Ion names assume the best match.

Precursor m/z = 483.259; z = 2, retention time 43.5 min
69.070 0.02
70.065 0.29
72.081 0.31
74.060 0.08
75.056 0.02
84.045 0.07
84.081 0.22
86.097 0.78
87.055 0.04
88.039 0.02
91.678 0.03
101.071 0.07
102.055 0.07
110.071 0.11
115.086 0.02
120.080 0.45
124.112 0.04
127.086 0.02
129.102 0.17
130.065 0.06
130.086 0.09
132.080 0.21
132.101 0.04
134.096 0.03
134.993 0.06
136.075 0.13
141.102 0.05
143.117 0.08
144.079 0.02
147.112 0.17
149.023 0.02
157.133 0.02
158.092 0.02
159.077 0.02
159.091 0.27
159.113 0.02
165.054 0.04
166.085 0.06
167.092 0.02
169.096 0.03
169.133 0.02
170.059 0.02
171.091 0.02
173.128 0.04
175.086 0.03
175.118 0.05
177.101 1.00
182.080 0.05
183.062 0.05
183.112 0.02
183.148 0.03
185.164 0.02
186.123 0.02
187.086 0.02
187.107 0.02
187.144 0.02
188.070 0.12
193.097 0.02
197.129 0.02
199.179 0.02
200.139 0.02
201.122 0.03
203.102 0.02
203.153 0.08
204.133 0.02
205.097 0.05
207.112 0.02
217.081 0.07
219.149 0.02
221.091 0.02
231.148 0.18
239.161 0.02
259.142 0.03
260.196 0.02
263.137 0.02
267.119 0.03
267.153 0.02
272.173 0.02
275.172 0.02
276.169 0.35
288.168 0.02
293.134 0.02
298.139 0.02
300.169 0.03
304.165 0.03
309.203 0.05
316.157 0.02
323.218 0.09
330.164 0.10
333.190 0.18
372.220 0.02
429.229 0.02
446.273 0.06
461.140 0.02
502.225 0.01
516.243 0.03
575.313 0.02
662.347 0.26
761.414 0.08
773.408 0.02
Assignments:
* 147.11 = y1+ +K
* 333.19 = y2+ +W
* 446.27 = y3+ +L
* 575.31 = y4+ +E
* 662.35 = y5+ +S
* 761.41 = y6+ +V
* 205.10 = b1+ +[+57.0215]-F
* 304.17 = b2+ +V
* 129.10 = y1-H2O+
* 130.09 = y1-NH3+
* 502.23 = b4-H2O+
* 177.10 = a1+
* 276.17 = a2+
* 159.11 = internal VS-CO
* 169.10 = internal VS-H2O
* 187.11 = internal VS
* 217.08 = internal SE
* 272.17 = internal LW-CO
* 300.17 = internal LW
* 330.16 = internal SEL
* 429.23 = internal VSEL
* 516.24 = internal SELW
* 72.08 = immonium V
* 84.05 = immonium E-H2O
* 84.08 = immonium K-NH3
* 86.10 = immonium L/I
* 102.06 = immonium E
* 120.08 = immonium F
* 159.09 = immonium W
Sequences that fit:
* [+57.0215]-FVSELWK: 75%

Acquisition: The sample: material: liver. The digest was prepared with trypsin. Fragmentation was done with HCD.